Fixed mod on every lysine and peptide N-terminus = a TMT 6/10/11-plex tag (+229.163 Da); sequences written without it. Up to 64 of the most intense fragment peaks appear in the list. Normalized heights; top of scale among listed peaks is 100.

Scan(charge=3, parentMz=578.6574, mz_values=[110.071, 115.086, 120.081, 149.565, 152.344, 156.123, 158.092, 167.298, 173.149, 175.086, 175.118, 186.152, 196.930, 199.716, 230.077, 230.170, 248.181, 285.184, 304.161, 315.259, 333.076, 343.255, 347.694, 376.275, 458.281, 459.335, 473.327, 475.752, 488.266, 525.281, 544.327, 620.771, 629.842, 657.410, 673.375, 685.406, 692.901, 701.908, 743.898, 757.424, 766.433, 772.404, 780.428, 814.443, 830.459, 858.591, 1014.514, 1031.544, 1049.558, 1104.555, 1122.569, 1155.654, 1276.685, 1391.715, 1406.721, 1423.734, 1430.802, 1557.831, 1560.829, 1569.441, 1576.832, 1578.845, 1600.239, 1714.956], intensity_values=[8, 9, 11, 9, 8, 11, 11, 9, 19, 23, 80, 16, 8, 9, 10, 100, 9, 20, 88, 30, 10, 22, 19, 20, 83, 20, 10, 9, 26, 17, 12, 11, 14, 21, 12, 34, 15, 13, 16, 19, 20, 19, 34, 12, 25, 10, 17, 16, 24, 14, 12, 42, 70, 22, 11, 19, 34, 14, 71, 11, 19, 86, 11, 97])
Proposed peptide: LDNIW(ox)GKEER (tentative)
Precursor neutral mass: 1732.950 Da
Interpreted peaks: 175.118 is y1; 304.161 is y2; 1049.558 is y6; 525.281 is y6²⁺; 1276.685 is y8; 1391.715 is y9; 343.255 is b1; 458.281 is b2; 685.406 is b4; 1430.802 is b8; 780.428 is b9²⁺; 158.092 is y1-NH3; 830.459 is y5-NH3; 1031.544 is y6-H2O; 629.842 is y8-H2O²⁺; 315.259 is a1; 544.327 is a3; 657.410 is a4; 673.375 is internal-GKEE; 230.170 is tag ion

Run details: The material is from Canis lupus familiaris. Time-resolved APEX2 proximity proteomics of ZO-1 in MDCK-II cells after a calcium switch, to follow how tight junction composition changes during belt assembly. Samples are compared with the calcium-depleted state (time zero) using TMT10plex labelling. Sample details: strain: MDCK-II. The protease used was trypsin. Spectra were acquired on Orbitrap Fusion Lumos.